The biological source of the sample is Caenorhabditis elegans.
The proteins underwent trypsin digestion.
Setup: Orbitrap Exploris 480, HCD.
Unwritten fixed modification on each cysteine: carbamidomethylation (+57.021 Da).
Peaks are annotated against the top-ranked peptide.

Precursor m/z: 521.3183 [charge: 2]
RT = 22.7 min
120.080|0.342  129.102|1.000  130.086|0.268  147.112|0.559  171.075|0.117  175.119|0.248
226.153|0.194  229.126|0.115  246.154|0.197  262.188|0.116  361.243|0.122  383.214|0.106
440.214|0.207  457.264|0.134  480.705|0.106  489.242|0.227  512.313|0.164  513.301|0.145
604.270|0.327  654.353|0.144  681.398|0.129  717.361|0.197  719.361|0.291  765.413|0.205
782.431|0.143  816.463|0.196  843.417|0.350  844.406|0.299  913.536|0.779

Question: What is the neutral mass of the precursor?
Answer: 1040.622 Da, calculated as (m/z − 1.00728) × 2.

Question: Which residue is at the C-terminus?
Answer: Lysine [K].

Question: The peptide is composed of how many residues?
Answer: The peptide has 9 residues.

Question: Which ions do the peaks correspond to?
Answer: 147.11 = y1 +K, 361.24 = y3 +TL, 913.54 = y8, 457.26 = y8(2+), 226.15 = b2 +KP, 681.40 = b6, 782.43 = b7 +T, 129.10 = y1-H2O, 130.09 = y1-NH3, 765.41 = b7-NH3, 383.21 = b7-NH3(2+), 512.31 = prec-H2O(2+), 440.21 = internal PDQV

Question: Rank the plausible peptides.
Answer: {"KPDQVLTLK": "very high, 98%"}

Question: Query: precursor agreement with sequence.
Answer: From the calculated m/z, 521.3188, an error of -0.9 ppm follows.